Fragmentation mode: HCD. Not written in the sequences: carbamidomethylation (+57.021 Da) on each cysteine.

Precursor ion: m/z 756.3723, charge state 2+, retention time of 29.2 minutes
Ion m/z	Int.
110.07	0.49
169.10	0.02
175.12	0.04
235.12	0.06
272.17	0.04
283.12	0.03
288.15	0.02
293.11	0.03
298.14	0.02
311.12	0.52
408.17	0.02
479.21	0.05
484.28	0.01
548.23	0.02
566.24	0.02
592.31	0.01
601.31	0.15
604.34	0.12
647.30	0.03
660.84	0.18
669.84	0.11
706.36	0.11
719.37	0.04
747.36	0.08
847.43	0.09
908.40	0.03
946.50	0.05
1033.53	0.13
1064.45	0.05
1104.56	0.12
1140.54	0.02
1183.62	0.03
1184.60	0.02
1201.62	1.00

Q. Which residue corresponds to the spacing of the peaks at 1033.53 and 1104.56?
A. It works out to 71.03, which fits alanine (A) (residue mass 71.04).

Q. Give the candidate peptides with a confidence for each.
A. (+42.01)-MHPASVQDQTTVR
Est. probability: 99%

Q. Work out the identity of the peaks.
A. imm H 110.07 | internal PA 169.10 | y1 175.12 | internal HP 235.12 | a2 283.12 | b2-H2O 293.11 | b2 311.12 | b3 408.17 | b4 479.21 | b5-H2O 548.23 | b5 566.24 | y11-H2O++ 592.31 | y11++ 601.31 | y5 604.34 | b6-H2O 647.30 | y12-H2O++ 660.84 | y12++ 669.84 | y6 719.37 | precursor-H2O++ 747.36 | y7 847.43 | b8 908.40 | y8 946.50 | y9 1033.53 | y10 1104.56 | y11-H2O 1183.62 | y11-NH3 1184.60 | y11 1201.62

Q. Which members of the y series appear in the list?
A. y1, y5, y6, y7, y8, y9, y10, y11 and y12.

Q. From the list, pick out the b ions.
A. b2, b3, b4, b5 and b8.